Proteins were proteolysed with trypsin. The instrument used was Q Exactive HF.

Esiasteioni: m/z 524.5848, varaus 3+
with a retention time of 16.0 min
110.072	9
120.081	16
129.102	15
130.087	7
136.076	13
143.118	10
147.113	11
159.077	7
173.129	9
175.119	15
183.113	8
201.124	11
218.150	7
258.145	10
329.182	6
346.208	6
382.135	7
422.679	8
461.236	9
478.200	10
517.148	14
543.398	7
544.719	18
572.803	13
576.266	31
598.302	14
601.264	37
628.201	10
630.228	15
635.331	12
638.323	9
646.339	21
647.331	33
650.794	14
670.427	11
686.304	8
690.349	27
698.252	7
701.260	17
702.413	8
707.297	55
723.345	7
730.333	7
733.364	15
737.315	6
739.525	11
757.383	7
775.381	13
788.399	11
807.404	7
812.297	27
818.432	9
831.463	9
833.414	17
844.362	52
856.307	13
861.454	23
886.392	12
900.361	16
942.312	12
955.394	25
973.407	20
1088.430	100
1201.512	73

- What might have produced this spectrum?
  LSAVLDEHMDDQAK
Estimated probability: 0.99

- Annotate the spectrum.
  110.07 -> imm(H), 129.10 -> y1-H2O+, 130.09 -> y1-NH3+, 147.11 -> y1+, 159.08 -> int. SA, 173.13 -> a2+, 183.11 -> b2-H2O+, 201.12 -> b2+, 218.15 -> y2+, 258.15 -> int. SAV, 329.18 -> y3-NH3+, 346.21 -> y3+, 382.14 -> int. DEH, 422.68 -> y7++, 461.24 -> y4+, 478.20 -> y8-H2O++, 544.72 -> y9++, 576.27 -> y5+, 601.26 -> y10++, 650.79 -> y11++, 686.30 -> y12++, 707.30 -> y6+, 844.36 -> y7+, 955.39 -> y8-H2O+, 973.41 -> y8+, 1088.43 -> y9+, 1201.51 -> y10+

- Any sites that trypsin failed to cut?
  No site was missed.